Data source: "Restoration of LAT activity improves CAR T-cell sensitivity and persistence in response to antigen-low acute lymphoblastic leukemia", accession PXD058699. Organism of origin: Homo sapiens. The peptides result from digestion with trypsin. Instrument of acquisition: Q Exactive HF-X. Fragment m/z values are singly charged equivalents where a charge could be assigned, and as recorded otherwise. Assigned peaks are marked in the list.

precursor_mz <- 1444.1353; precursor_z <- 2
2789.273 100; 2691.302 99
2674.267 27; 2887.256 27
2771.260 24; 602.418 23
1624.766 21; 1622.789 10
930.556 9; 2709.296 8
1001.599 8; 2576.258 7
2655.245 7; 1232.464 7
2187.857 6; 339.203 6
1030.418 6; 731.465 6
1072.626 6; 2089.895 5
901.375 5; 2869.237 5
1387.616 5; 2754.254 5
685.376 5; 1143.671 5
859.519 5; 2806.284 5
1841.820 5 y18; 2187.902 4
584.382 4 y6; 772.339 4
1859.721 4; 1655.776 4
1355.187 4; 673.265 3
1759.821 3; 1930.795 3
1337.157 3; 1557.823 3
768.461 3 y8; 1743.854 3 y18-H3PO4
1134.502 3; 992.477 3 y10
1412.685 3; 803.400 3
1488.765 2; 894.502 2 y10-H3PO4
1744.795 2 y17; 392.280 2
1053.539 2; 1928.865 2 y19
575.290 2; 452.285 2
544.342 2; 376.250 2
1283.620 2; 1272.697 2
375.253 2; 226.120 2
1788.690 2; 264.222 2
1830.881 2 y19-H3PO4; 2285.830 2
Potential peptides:
- MQNNSSPSISPNTSFTSDGS[Phospho]PSPLGGIK (prob. 0.55)
Neutral mass: 2886.256 Da